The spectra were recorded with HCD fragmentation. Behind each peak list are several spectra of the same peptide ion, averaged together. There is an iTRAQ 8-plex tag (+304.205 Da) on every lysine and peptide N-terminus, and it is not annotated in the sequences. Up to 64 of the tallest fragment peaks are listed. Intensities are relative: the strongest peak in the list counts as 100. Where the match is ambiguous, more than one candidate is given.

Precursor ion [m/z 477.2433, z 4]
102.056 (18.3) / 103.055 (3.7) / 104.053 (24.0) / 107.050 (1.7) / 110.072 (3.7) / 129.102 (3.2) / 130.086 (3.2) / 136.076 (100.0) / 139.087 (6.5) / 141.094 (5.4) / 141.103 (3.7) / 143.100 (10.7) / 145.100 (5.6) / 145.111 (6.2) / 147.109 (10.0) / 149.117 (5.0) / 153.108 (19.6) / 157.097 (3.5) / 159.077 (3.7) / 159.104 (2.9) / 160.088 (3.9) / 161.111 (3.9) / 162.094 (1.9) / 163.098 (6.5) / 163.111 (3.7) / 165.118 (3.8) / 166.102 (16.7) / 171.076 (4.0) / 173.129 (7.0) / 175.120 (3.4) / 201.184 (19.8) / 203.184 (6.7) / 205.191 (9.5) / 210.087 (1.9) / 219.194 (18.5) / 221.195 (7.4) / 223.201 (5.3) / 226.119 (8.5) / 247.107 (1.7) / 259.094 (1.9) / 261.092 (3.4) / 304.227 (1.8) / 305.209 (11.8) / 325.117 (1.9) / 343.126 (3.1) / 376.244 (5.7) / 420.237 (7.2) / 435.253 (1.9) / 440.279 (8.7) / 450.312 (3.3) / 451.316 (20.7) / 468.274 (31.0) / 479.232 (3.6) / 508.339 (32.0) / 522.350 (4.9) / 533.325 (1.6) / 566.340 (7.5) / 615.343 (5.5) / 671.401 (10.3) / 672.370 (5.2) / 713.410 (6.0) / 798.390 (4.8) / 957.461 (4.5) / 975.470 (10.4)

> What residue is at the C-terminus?
K, lysine.

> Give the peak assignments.
451.316  y1
508.339  y2
671.401  y3
468.274  b1
615.343  b2
672.370  b3
975.470  b6
957.461  b6-H2O
440.279  a1
159.077  int(GT)
261.092  int(ME)
102.056  immonium E
104.053  immonium M
136.076  immonium Y
305.209  cleaved tag

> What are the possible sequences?
YFGTSDMEYGK
Confidence: almost certain

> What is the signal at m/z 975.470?
m/z 975.470: b6, the first 6 residues (YFGTSD), charge 1+.

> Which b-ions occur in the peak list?
b1, b2, b3 and b6.

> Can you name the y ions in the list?
y1, y2 and y3.

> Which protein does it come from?
Phosphopentomutase (deoB, P0A6K6), residues 394 to 404.